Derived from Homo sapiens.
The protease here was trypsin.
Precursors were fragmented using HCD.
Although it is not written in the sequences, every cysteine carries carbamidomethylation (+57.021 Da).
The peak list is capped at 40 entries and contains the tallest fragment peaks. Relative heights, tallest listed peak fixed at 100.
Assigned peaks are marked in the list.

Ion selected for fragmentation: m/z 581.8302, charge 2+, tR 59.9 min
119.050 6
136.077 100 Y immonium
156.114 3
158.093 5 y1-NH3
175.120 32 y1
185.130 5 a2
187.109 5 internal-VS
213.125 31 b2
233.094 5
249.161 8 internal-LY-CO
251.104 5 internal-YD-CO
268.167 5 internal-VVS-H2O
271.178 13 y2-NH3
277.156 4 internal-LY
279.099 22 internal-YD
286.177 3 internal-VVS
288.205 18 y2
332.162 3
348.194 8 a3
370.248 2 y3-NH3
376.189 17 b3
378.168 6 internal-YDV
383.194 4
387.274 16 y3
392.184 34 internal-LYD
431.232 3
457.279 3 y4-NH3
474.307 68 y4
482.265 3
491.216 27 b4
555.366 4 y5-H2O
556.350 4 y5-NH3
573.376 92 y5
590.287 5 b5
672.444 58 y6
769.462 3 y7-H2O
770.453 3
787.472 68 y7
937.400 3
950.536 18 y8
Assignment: [Acetyl]-GLYDVVSVLR
Chance of being right: 99%
Runners-up: none close
Molecular formula: C53H87N13O16
Monoisotopic mass: 1161.6394 Da
Explained intensity: 95%
Backbone bonds with an ion: 8 of 9
Source protein: ICOS ligand (ICOSLG, O75144)
Residues: 195-204
Residues the ladder does not order: G1-L2